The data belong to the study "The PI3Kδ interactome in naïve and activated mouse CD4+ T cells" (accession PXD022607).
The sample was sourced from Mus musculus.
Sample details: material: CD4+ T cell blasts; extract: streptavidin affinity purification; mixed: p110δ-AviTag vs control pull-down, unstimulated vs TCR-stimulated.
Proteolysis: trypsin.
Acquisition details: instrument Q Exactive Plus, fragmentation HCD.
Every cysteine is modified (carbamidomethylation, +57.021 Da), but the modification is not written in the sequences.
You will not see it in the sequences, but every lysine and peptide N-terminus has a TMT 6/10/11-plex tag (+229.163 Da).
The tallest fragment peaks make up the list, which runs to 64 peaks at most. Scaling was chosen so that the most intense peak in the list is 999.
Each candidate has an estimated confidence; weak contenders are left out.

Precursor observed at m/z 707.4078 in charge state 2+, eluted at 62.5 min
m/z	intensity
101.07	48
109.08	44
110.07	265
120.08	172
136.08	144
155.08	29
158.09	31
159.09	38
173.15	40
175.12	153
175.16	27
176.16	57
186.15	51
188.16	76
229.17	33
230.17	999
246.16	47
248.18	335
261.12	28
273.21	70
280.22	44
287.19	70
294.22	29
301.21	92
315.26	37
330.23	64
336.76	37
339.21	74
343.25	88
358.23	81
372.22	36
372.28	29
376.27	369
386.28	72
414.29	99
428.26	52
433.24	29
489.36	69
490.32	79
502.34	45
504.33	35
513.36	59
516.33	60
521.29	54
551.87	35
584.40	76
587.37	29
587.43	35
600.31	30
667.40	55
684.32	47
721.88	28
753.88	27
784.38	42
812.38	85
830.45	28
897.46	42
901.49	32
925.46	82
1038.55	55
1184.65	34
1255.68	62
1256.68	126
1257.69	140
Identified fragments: 376.27 is y1, 489.36 is y2, 287.19 is b1, 358.23 is b2, 521.29 is b3, 684.32 is b4, 812.38 is b5, 925.46 is b6, 1038.55 is b7, 330.23 is a2, 784.38 is a5, 897.46 is a6, 101.07 is imm Q, 136.08 is imm Y, 230.17 is cleaved tag
Best hit: GAYM(+31.99)QLLK (confidence 90%)
PTMs: dioxidation on M4; Elemental formula: C58[13C]8H110N12[15N]2O17S; Theoretical neutral mass: 1412.8103 Da; Backbone bonds with an ion: 7 of 7; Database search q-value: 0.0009; Protein's organism: Mus musculus; Measured neutral mass: 1412.801 Da; Order taken from the database: none